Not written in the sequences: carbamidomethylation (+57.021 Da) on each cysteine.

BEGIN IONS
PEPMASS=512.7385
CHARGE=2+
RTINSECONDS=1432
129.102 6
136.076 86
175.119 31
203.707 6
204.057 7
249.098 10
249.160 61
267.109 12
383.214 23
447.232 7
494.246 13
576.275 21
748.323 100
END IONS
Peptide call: YIGDEGQSR [very high, 99%]
Molecular formula: C42H65N13O17
Matched intensity: 80%
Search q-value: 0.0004
Source protein: Subtilisin-like protease SBT3 (sbt3, O82777)
Position in protein: 724-732
Observed mass: 1023.462 Da
Order not shown by the fragments: Y1-I2, G3-D4, G6-S8
Annotation: Imm-Y at 136.076; y1 at 175.119; a2 at 249.160; y4 at 447.232; y5 at 576.275; y7 at 748.323

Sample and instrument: Sample origin: Solanum lycopersicum. Experimental condition: strain: Micro-Tom; material: stamens from 10 mm floral buds. The digestion used trypsin. Run on Q Exactive.